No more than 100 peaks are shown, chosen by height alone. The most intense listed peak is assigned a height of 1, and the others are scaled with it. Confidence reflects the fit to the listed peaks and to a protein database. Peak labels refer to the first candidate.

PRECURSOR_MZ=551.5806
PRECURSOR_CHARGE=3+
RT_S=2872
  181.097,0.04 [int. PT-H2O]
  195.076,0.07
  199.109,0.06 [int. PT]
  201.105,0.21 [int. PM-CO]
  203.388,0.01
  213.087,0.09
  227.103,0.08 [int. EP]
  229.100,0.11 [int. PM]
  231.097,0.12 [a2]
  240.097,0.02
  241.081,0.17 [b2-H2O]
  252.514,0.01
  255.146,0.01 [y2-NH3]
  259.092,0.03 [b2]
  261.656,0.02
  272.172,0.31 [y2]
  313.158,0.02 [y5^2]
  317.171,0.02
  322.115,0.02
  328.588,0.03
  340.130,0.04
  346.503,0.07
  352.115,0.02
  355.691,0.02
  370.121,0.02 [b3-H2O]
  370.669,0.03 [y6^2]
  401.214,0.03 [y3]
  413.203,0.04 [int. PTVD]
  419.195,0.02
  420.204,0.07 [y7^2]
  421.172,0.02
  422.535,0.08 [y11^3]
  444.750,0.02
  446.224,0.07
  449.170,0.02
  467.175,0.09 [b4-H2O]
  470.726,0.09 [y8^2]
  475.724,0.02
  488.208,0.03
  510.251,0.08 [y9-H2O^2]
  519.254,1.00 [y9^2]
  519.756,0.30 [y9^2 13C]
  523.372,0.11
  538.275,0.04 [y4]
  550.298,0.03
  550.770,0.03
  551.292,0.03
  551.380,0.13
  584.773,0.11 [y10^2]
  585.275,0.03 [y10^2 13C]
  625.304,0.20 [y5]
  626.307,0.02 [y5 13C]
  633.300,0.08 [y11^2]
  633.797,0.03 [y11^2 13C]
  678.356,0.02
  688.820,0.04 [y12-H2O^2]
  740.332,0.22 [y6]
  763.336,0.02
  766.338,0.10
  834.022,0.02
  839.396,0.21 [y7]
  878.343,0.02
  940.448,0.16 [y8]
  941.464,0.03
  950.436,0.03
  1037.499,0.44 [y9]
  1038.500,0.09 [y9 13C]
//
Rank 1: EQ[Deamidated]EPMPTVDSHEPR
Assignment confidence: 99%
Precursor error: +3.1 ppm | Matched intensity: 79% | Backbone bonds with an ion: 11 of 13 | Organism: Homo sapiens | Measured neutral mass: 1651.720 Da

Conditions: The sample was obtained from Homo sapiens. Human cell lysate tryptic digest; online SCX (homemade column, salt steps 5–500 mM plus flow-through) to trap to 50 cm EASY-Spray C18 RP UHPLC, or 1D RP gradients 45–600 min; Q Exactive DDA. Sample details: run type: fraction series; material: cell lysate tryptic digest; method: 2D SCX-RP UHPLC-MS/MS, long gradients; fraction: SCX 50 mM salt step. Cleaved with trypsin. Fragmentation: HCD.